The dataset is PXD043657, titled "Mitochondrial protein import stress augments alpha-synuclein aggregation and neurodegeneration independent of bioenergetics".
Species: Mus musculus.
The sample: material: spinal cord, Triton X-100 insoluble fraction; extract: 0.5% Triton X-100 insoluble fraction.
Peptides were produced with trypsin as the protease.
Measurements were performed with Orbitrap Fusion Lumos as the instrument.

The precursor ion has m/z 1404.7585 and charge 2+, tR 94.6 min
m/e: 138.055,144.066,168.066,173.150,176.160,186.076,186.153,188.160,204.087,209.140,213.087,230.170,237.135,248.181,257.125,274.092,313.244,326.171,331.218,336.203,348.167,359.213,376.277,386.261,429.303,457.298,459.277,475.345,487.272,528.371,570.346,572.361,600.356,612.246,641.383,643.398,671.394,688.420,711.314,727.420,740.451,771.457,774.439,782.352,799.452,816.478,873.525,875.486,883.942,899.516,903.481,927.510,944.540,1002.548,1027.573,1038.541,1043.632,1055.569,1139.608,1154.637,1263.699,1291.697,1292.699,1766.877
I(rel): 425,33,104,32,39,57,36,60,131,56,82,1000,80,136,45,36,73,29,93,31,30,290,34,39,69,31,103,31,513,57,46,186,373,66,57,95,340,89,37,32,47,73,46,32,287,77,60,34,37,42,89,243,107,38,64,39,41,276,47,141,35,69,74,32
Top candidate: (tmt)-EQLAQQQVHVEMDVAK(tmt)PDLTA - almost certain
Modified residues: a TMT 6/10/11-plex tag on the N-terminus and a TMT 6/10/11-plex tag on K16
Calculated monoisotopic mass: 2807.4893 Da
Matched intensity: 70%
Source protein: Glial fibrillary acidic protein (Gfap, P03995)
Measured neutral mass: 2807.502 Da
Peptide ends: one end was not made by the enzyme
Order taken from the database: V10-D13, V14-A15, K16-A21
Fragment assignments: 209.140 internal VH-28 | 213.087 internal PD | 230.170 cleaved tag | 237.135 internal VH | 257.125 internal QQ | 326.171 internal PDL | 331.218 a1 | 336.203 internal VHV | 359.213 b1 | 429.303 internal AK(tmt) | 459.277 a2 | 487.272 b2 | 528.371 internal VAK(tmt) | 570.346 internal K(tmt)PD | 572.361 a3 | 600.356 b3 | 641.383 internal AK(tmt)PD | 643.398 a4 | 671.394 b4 | 771.457 a5 | 799.452 b5 | 873.525 y6 | 899.516 a6 | 927.510 b6 | 1027.573 a7 | 1038.541 b7-17 | 1043.632 y8 | 1055.569 b7 | 1154.637 b8 | 1263.699 a9 | 1291.697 b9 | 1292.699 b9 isotope